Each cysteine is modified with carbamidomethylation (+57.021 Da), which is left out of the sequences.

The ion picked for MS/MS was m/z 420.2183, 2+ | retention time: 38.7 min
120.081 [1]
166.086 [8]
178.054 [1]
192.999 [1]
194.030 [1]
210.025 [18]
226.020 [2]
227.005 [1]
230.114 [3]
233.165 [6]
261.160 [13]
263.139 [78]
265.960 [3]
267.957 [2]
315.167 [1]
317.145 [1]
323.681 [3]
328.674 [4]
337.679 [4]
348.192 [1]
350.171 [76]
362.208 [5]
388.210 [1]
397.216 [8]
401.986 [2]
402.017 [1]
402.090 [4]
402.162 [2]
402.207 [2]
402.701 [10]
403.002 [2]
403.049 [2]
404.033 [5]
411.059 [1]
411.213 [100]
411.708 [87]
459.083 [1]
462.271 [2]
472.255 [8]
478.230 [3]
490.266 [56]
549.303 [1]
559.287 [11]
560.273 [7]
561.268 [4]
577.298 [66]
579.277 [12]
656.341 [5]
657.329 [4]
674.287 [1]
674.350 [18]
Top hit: FITQSPF [0.98]
Calculated mass: 838.4225 Da | Precursor error: -0.5 ppm | Explained intensity: 87% | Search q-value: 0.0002 | Protein: Glycine--tRNA ligase (glyQS, P67034) | Residues: 53-59 | Organism: Staphylococcus aureus | Precursor neutral mass: 838.422 Da | Termini: one end was not made by the enzyme
Annotation: 120.081 (immonium F), 166.086 (y1), 230.114 (internal TQ), 233.165 (a2), 261.160 (b2), 263.139 (y2), 317.145 (internal TQS), 350.171 (y3), 362.208 (b3), 411.213 (parent-H2O^2), 411.708 (parent-NH3^2), 462.271 (a4), 472.255 (b4-H2O), 478.230 (y4), 490.266 (b4), 549.303 (a5), 559.287 (b5-H2O), 560.273 (b5-NH3), 561.268 (y5-H2O), 577.298 (b5), 579.277 (y5), 656.341 (b6-H2O), 657.329 (b6-NH3), 674.350 (b6)

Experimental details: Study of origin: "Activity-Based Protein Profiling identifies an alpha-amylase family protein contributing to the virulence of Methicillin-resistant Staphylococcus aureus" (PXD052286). The analysed material came from Staphylococcus aureus. Sample details: strain: USA300 JE2; material: cells; medium: tryptic soy agar with 100 mM MgCl2; time: 24 h growth; extract: streptavidin enrichment of probe-labelled proteins. Proteolysis: trypsin. Instrument: LTQ Orbitrap; fragmentation: CID.